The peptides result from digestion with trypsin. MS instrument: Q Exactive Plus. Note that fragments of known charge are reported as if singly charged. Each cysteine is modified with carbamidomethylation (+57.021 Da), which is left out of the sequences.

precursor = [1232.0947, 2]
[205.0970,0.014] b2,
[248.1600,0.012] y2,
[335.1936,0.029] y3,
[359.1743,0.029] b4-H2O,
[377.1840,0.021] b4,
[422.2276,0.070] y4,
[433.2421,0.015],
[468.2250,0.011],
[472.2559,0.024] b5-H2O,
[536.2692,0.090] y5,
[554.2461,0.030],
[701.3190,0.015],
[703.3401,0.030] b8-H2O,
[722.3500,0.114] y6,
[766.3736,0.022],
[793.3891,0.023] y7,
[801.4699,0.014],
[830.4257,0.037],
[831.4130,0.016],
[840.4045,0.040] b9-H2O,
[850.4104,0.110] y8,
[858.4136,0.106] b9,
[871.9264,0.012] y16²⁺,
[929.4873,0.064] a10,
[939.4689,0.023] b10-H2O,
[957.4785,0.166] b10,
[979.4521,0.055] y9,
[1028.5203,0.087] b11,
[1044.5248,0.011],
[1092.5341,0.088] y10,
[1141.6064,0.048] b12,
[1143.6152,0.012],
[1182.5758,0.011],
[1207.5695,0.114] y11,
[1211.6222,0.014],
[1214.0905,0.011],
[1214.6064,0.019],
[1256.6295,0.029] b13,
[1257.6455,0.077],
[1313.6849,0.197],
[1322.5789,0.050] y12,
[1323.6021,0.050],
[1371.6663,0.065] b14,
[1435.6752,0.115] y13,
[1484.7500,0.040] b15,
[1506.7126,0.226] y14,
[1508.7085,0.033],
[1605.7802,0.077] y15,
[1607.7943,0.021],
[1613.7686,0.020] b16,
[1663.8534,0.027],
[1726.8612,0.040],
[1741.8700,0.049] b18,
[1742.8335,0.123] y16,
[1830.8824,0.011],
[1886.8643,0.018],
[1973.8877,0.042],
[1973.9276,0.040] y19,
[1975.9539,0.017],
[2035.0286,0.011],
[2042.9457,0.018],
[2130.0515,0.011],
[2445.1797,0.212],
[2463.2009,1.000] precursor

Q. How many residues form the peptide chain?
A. Peptide length = 24 residues.

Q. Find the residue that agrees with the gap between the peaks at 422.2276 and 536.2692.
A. A residue mass of 114.0429, that of asparagine (N), matches the observed gap of 114.0416.

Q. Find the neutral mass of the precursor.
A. 2462.175 Da, which is the difference m/z − 1.00728 multiplied by 2.

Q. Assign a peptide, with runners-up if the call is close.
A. FGATISGSHVAIDDIEGAWNSSTK
Match confidence: confident
Other contenders: -

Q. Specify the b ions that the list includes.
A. b2, b4, b9, b10, b11, b12, b13, b14, b15, b16 and b18.

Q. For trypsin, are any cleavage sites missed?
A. Zero.